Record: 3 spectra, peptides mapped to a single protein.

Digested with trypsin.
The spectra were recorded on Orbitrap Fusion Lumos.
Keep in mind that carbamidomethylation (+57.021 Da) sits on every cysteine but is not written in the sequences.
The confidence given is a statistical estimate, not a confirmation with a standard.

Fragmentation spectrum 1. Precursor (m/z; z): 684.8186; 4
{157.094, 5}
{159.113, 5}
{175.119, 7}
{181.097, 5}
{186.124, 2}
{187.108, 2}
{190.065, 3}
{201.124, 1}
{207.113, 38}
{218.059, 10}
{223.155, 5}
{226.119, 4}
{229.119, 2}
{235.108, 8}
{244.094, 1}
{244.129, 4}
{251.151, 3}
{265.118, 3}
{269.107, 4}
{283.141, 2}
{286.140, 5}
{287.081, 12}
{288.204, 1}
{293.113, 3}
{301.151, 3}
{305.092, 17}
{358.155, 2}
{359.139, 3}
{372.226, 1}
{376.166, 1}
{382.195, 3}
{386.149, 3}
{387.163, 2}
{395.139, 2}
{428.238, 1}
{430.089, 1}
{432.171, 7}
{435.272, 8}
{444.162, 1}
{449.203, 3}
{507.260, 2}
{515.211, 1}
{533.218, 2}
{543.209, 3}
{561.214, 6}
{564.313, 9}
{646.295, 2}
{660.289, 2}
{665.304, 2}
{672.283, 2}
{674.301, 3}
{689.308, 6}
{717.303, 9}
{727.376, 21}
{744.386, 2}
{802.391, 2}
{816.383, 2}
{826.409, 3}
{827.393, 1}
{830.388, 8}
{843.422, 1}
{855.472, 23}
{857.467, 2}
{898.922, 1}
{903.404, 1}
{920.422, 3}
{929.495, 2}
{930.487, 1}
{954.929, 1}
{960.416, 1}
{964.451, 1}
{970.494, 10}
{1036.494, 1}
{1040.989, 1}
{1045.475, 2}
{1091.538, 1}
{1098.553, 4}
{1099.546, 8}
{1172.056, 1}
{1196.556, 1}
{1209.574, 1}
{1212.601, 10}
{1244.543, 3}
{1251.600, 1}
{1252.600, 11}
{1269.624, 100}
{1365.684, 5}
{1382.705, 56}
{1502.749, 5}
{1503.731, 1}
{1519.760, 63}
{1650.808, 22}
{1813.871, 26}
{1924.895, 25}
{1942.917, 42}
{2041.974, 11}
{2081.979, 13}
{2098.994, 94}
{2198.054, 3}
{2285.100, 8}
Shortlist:
- AYCGSVGVEYMHIGNQDKYEFIR 0.99
Explained peaks: 175.119 (y(1)), 288.204 (y(2)), 435.272 (y(3)), 564.313 (y(4)), 727.376 (y(5)), 855.472 (y(6)), 428.238 (y(6)^2), 970.494 (y(7)), 1098.553 (y(8)), 1212.601 (y(9)), 1269.624 (y(10)), 1382.705 (y(11)), 1519.760 (y(12)), 507.260 (y(12)^3), 1650.808 (y(13)), 1813.871 (y(14)), 1942.917 (y(15)), 2041.974 (y(16)), 2098.994 (y(17)), 2198.054 (y(18)), 1099.546 (y(18)^2), 2285.100 (y(19)), 235.108 (b(2)), 395.139 (b(3)), 1252.600 (y(10)-17), 1365.684 (y(11)-17), 1502.749 (y(12)-17), 898.922 (y(14)-17^2), 1924.895 (y(15)-18), 2081.979 (y(17)-17), 1040.989 (y(17)-18^2), 207.113 (a(2)), 159.113 (internal SV-28), 187.108 (internal SV), 190.065 (internal CG-28), 201.124 (internal VE-28), 218.059 (internal CG), 223.155 (internal HI-28), 229.119 (internal VE), 244.094 (internal QD), 244.129 (internal DK), 251.151 (internal HI), 265.118 (internal EY-28), 269.107 (internal MH), 286.140 (internal GVE), 287.081 (internal CGS-18), 293.113 (internal EY), 301.151 (internal GSVG), 305.092 (internal CGS), 432.171 (internal YMH), 449.203 (internal GVEY), 561.214 (internal EYMH)

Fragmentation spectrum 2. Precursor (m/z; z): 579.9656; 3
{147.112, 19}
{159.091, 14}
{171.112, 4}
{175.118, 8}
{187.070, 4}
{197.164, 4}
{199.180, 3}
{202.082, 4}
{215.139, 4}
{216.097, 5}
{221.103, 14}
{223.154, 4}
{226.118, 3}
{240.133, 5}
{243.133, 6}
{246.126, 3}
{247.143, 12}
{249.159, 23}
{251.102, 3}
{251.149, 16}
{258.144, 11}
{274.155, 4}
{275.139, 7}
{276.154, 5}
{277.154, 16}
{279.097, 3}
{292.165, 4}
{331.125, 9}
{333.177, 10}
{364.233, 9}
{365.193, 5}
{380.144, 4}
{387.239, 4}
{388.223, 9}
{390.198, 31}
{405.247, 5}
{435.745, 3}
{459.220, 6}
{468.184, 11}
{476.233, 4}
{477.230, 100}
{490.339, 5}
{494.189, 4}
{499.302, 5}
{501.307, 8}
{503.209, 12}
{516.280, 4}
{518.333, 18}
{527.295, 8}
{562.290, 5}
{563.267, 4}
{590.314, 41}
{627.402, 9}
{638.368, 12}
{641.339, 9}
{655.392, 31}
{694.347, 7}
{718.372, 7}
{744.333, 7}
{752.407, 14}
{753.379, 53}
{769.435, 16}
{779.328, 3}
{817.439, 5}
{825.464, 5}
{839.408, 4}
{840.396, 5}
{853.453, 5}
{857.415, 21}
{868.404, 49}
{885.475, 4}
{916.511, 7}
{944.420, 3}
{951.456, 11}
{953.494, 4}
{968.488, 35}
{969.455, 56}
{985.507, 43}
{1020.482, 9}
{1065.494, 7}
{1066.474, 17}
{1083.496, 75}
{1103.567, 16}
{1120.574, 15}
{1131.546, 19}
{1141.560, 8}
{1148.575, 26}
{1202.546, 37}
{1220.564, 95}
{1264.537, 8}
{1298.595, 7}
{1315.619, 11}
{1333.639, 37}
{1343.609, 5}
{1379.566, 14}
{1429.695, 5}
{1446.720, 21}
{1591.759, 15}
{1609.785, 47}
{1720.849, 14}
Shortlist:
- KYILHNTDYISGGEK 0.99
Explained peaks: 147.112 (y(1)), 276.154 (y(2)), 333.177 (y(3)), 390.198 (y(4)), 477.230 (y(5)), 590.314 (y(6)), 753.379 (y(7)), 868.404 (y(8)), 969.455 (y(9)), 1083.496 (y(10)), 1220.564 (y(11)), 1333.639 (y(12)), 1446.720 (y(13)), 1609.785 (y(14)), 292.165 (b(2)), 405.247 (b(3)), 518.333 (b(4)), 655.392 (b(5)), 769.435 (b(6)), 435.745 (b(7)^2), 985.507 (b(8)), 1148.575 (b(9)), 258.144 (y(2)-18), 459.220 (y(5)-18), 1066.474 (y(10)-17), 1202.546 (y(11)-18), 1315.619 (y(12)-18), 1429.695 (y(13)-17), 274.155 (b(2)-18), 275.139 (b(2)-17), 387.239 (b(3)-18), 388.223 (b(3)-17), 501.307 (b(4)-17), 638.368 (b(5)-17), 752.407 (b(6)-17), 853.453 (b(7)-17), 968.488 (b(8)-17), 1131.546 (b(9)-17), 694.347 (b(12)-18^2), 490.339 (a(4)), 1120.574 (a(9)), 187.070 (internal GE), 202.082 (internal SGG), 216.097 (internal NT), 223.154 (internal LH-28), 249.159 (internal YI-28), 251.102 (internal DY-28), 251.149 (internal LH), 277.154 (internal YI), 279.097 (internal DY), 331.125 (internal NTD), 364.233 (internal ILH), 365.193 (internal LHN), 380.144 (internal TDY), 468.184 (internal HNTD), 494.189 (internal NTDY), 527.295 (internal YILH)

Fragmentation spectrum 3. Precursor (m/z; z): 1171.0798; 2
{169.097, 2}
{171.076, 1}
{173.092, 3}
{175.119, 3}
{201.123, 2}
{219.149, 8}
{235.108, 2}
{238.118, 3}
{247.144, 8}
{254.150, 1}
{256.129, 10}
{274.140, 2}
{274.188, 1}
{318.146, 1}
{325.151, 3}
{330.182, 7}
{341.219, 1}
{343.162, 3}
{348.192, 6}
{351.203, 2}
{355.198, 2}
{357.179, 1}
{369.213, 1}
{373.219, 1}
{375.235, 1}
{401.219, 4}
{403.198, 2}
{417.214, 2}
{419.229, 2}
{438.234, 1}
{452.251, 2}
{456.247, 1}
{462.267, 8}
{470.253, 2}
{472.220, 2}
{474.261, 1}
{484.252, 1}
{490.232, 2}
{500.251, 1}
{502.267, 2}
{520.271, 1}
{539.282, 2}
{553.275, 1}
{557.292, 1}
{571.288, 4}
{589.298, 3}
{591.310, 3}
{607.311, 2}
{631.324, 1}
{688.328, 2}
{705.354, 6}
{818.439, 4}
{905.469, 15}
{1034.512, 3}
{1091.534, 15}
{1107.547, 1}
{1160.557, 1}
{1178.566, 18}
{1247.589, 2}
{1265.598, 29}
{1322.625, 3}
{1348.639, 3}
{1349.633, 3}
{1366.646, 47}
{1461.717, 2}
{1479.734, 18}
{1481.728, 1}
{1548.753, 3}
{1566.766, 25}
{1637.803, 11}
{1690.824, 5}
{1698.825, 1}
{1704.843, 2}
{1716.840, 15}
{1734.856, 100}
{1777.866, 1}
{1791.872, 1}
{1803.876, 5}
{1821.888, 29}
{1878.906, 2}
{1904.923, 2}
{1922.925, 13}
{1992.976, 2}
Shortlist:
- FVTATSPASLTSSGESLNESTVR 0.99
Explained peaks: 175.119 (y(1)), 274.188 (y(2)), 375.235 (y(3)), 462.267 (y(4)), 591.310 (y(5)), 705.354 (y(6)), 818.439 (y(7)), 905.469 (y(8)), 1034.512 (y(9)), 1091.534 (y(10)), 1178.566 (y(11)), 1265.598 (y(12)), 1366.646 (y(13)), 1479.734 (y(14)), 1566.766 (y(15)), 1637.803 (y(16)), 1734.856 (y(17)), 1821.888 (y(18)), 1922.925 (y(19)), 247.144 (b(2)), 348.192 (b(3)), 419.229 (b(4)), 607.311 (b(6)), 688.328 (y(6)-17), 1160.557 (y(11)-18), 1247.589 (y(12)-18), 1348.639 (y(13)-18), 1461.717 (y(14)-18), 1548.753 (y(15)-18), 1716.840 (y(17)-18), 1803.876 (y(18)-18), 1904.923 (y(19)-18), 330.182 (b(3)-18), 401.219 (b(4)-18), 502.267 (b(5)-18), 589.298 (b(6)-18), 219.149 (a(2)), 169.097 (internal PA), 173.092 (internal TA), 201.123 (internal VT), 238.118 (internal SPA-18), 256.129 (internal SPA), 274.140 (internal TAT), 343.162 (internal SPAS), 357.179 (internal LNE), 369.213 (internal PASL), 557.292 (internal PASLTS), 1349.633 (y(13)-18 iso1)

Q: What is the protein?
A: 2-oxoglutarate dehydrogenase, mitochondrial (g.20848, A0A1B6EUW2, Cuerna arida).

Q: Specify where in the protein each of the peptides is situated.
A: FVTATSPASLTSSGESLNESTVR (94-116), KYILHNTDYISGGEK (171-185), AYCGSVGVEYMHIGNQDKYEFIR (199-221).

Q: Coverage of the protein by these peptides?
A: Covered residues: 61/989 (6%).